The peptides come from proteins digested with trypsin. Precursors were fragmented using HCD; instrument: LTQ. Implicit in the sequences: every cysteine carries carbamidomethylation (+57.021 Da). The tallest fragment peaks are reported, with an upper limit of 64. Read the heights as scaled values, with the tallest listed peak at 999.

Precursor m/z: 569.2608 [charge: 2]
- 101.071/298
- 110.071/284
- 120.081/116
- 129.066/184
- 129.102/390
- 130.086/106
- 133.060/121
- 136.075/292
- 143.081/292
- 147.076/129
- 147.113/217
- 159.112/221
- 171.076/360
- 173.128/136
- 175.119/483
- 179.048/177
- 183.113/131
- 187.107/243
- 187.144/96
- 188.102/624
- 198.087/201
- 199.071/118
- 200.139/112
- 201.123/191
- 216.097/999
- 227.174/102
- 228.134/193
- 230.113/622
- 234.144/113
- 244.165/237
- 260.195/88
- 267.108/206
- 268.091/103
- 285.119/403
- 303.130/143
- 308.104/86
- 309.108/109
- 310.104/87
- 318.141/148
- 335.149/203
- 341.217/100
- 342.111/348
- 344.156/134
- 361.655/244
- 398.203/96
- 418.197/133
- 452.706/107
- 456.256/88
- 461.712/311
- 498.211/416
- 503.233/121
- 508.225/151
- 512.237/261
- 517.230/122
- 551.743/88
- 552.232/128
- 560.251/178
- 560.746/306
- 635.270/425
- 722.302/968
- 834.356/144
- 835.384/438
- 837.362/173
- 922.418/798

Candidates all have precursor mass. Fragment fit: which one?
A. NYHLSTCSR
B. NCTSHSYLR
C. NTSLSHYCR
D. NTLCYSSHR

Option C, NTSLSHYCR.

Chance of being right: 99%
Fragment annotation: {"216.10": "b2", "722.30": "y5", "922.42": "y7", "188.10": "a2", "175.12": "y1", "835.38": "y6", "635.27": "y4", "498.21": "y3", "285.12": "b3-H2O", "461.71": "y7++", "560.75": "precursor-NH3++", "136.08": "Y immonium", "110.07": "H immonium", "512.24": "y8++", "361.66": "y5++", "335.15": "y2", "198.09": "b2-H2O", "201.12": "int SL", "560.25": "precursor-H2O++", "318.14": "y4++", "303.13": "b3", "173.13": "int SL-CO", "418.20": "y6++", "183.11": "int SL-H2O", "503.23": "y8-H2O++", "199.07": "b2-NH3", "452.71": "y7-H2O++", "398.20": "b4-H2O"}